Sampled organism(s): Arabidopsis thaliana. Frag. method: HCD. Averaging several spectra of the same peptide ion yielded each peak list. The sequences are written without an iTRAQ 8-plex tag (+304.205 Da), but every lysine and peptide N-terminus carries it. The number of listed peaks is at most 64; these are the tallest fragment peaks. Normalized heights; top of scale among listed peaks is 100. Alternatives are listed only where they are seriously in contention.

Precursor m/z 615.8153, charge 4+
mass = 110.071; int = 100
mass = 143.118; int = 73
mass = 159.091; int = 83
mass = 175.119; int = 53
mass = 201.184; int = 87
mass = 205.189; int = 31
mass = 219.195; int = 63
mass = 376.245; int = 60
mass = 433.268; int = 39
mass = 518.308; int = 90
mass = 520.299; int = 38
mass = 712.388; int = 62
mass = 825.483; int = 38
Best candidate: AGSMDNGDGIAVGWLGHPVFR - fairly confident, 90%
Modifications: only the fixed ones | Chemical formula: C102[13C]7H166N31[15N]O31S | Bonds covered: 7 of 20 | Order taken from the database: M4-W14, G16-H17, P18-F20
Ions assigned: imm H (110.071), imm W (159.091), y1 (175.119), b1 (376.245), b2 (433.268), y4 (518.308), b3 (520.299), y6 (712.388), y7 (825.483)